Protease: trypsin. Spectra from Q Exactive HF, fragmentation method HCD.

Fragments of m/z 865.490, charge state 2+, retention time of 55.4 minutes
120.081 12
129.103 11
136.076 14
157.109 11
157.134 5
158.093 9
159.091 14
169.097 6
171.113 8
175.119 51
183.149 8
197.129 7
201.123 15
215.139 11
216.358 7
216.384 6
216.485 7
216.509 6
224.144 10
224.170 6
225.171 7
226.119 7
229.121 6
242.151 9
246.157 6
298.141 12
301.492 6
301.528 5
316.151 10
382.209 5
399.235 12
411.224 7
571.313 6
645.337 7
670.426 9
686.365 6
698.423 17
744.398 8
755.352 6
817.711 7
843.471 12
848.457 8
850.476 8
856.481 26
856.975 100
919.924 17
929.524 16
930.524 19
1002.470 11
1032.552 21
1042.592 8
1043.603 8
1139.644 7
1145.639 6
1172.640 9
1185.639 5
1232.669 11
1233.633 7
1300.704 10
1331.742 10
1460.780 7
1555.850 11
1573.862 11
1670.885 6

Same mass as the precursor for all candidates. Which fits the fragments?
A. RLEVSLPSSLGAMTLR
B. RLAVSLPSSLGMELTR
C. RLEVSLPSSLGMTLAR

(C)
For the b and y ions, the match counts are 12 for A, 4 for B and 14 for C.

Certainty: secure, 99%
Labelled peaks:
- 157.109: y1-H2O+
- 158.093: y1-NH3+
- 171.113: LG internal
- 175.119: y1+
- 197.129: TL-H2O internal
- 201.123: SL internal
- 215.139: TL internal
- 229.121: EV internal
- 246.157: y2+
- 298.141: EVS-H2O internal
- 316.151: EVS internal
- 382.209: b3-NH3+
- 399.235: b3+
- 670.426: a6+
- 686.365: b13++
- 698.423: b6+
- 848.457: y8+
- 856.481: p-H2O++
- 856.975: p-NH3++
- 1032.552: y10+
- 1139.644: b11+
- 1145.639: y11+
- 1232.669: y12+
- 1331.742: y13+
- 1460.780: y14+
- 1555.850: b15+
- 1573.862: y15+